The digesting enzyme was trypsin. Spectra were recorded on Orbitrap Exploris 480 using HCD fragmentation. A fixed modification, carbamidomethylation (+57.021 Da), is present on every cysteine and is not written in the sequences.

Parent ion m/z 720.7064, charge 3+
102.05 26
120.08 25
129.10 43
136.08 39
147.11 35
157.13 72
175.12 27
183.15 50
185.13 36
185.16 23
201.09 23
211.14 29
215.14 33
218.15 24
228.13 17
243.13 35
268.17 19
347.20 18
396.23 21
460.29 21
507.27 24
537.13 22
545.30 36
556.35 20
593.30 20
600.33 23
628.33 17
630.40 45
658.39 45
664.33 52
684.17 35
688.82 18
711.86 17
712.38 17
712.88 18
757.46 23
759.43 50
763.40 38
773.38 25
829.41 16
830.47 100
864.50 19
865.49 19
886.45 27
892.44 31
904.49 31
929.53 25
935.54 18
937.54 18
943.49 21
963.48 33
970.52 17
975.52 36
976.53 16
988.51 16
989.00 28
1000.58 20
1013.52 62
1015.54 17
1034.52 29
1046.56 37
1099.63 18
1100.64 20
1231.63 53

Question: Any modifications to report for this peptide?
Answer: Yes, list oxidation on M17.

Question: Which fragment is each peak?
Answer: 147.11 [y1 +K]; 218.15 [y2 +A]; 593.30 [y5 +EM(ox)V]; 664.33 [y6 +A]; 763.40 [y7 +V]; 892.44 [y8 +E]; 963.48 [y9 +A]; 1034.52 [y10 +A]; 988.51 [y18++]; 185.13 [b2 +AI]; 628.33 [b6]; 1013.52 [b9 +KQE]; 507.27 [b9++]; 129.10 [y1-H2O]; 970.52 [y10-CH4SO]; 157.13 [a2]; 600.33 [a6]; 102.05 [imm(E)]

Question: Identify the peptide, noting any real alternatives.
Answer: AISEQVKQEIAAEVAEM(ox)VAK [0.90]

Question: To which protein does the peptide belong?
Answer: Bifunctional protein FolD (folD, A0A6N2XJV3, Bacteroides intestinalis), residues 8 to 27.

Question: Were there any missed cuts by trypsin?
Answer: No cut occurred after K7, so the count is 1.